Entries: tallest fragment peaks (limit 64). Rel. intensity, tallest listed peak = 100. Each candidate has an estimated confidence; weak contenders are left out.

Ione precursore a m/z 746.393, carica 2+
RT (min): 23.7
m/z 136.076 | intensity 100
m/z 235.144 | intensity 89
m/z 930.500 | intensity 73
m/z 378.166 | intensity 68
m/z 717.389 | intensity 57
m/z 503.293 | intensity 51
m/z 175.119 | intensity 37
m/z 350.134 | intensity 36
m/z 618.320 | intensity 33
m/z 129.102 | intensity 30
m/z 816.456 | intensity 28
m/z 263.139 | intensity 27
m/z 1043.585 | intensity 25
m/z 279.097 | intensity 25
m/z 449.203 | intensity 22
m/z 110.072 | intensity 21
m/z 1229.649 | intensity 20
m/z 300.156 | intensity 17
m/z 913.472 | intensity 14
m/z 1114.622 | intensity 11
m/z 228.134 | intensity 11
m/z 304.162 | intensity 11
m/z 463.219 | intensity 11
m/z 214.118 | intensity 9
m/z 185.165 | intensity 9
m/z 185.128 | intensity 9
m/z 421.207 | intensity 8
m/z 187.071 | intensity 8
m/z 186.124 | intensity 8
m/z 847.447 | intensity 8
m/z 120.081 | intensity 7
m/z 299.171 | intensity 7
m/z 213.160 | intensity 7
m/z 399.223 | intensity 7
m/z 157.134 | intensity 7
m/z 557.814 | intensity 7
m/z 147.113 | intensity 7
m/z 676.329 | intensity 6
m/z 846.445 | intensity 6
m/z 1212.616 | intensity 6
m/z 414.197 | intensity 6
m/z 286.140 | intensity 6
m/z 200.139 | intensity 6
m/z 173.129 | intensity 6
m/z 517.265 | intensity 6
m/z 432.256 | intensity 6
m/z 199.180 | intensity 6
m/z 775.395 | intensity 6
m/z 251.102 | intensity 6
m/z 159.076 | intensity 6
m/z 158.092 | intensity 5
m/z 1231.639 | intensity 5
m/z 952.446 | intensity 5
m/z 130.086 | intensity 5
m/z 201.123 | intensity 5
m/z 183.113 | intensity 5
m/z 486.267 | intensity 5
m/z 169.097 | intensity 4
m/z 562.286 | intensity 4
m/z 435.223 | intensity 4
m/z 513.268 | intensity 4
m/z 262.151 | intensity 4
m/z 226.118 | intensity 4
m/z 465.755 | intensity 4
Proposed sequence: VYDALNVVDAKER (99%)
Elemental formula: C65H106N18O22 | Theoretical neutral mass: 1490.7729 Da | Bond coverage: 11 of 12 | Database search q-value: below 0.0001 | Protein: ATP synthase subunit beta (atpD, B6EHG4) | Location: 26-38
Peak identities: 136.076 imm(Y), 157.134 int AL-CO, 158.092 y_1-NH3, 159.076 int DA-CO, 175.119 y_1, 185.128 int AL, 186.124 int NV-CO, 187.071 int DA, 200.139 int AK, 214.118 int NV, 228.134 int LN, 235.144 a_2, 251.102 int YD-CO, 263.139 b_2, 279.097 int YD, 286.140 int VDA, 299.171 int ALN, 300.156 int DAL, 304.162 y_2, 350.134 int YDA, 378.166 b_3, 414.197 int DALN, 421.207 a_4, 432.256 y_3, 449.203 b_4, 463.219 int YDAL, 465.755 y_8++, 486.267 y_4-NH3, 503.293 y_4, 557.814 y_10++, 562.286 b_5, 618.320 y_5, 676.329 b_6, 717.389 y_6, 775.395 b_7, 816.456 y_7, 913.472 y_8-NH3, 930.500 y_8, 1043.585 y_9, 1114.622 y_10, 1212.616 y_11-NH3, 1229.649 y_11

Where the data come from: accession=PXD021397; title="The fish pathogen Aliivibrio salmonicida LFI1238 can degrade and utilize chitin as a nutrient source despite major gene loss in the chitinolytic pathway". The biological source of the sample is Aliivibrio salmonicida LFI1238. Conditions of this sample: strain: LFI1238; medium: minimal medium with 1% beta-chitin as sole carbon source; time: mid-exponential phase. Cleavage enzyme: trypsin. Peptides were fragmented with HCD and the spectra were recorded on Q Exactive.